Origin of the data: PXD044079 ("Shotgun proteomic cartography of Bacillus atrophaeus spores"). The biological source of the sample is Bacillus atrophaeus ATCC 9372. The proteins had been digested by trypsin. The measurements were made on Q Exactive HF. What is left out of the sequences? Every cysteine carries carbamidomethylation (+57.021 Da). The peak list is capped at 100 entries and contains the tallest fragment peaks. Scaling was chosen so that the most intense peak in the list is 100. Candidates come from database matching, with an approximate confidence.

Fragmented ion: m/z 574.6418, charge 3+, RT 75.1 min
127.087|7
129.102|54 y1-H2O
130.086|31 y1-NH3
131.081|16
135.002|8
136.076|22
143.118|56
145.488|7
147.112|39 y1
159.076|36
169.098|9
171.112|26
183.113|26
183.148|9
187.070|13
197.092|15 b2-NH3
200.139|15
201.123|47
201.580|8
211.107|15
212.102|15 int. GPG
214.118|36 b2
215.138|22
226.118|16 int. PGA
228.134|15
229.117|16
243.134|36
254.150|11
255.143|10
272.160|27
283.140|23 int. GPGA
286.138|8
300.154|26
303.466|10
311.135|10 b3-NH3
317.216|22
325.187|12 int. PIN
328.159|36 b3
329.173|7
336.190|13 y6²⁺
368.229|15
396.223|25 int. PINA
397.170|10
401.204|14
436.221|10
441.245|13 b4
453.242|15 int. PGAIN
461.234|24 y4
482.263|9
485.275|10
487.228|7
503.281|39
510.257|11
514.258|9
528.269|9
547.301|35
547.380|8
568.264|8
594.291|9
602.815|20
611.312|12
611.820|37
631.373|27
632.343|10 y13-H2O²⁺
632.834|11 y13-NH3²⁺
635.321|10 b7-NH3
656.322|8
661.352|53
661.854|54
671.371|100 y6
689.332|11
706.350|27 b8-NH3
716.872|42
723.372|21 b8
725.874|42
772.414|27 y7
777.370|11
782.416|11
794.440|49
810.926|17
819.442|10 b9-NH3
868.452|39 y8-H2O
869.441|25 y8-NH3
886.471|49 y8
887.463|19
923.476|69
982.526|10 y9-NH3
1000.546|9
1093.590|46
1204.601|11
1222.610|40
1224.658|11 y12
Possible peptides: {"VNNIGPGAINTPINAEK": "99%"}
PTMs: none
Molecular formula: C74H124N22O25
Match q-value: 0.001
Neutral mass: 1720.904 Da
Likely also present: TGIEVEGIEYKGEGIK, charge 3, m/z 574.64; its peaks: 159.076 [b2], 272.160 [b3], 317.216 [y3], 401.204 [b4], 503.281 [y5], 631.373 [y6], 794.440 [y7], 923.476 [y8], 1093.590 [y10]